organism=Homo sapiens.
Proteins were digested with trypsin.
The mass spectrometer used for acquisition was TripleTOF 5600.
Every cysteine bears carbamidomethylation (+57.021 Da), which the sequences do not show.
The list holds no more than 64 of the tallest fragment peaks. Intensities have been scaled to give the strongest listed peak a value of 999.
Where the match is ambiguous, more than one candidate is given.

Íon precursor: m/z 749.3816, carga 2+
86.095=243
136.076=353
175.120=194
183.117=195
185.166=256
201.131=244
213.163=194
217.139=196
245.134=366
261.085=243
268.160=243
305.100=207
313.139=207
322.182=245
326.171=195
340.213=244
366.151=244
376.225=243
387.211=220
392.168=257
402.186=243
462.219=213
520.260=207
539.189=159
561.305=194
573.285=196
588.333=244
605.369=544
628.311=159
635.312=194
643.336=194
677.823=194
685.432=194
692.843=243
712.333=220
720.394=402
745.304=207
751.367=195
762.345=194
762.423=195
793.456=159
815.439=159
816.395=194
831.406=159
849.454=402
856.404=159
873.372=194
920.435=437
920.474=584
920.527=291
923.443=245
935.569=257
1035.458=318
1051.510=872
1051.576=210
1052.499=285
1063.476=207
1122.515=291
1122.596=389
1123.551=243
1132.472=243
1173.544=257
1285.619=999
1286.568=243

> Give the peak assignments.
  175.120 y1
  322.182 y2
  605.369 y5
  720.394 y6
  849.454 y7
  920.474 y8
  1051.510 y9
  1285.619 y11
  213.163 b2
  376.225 b3
  185.166 a2
  86.095 imm(L/I)
  136.076 imm(Y)

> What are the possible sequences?
VIYAMAEDGLLFR, secure, 99%

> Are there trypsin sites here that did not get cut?
None present.

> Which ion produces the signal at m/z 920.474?
The signal at m/z 920.474 corresponds to y8, namely the last 8 residues (AEDGLLFR), charge 1+.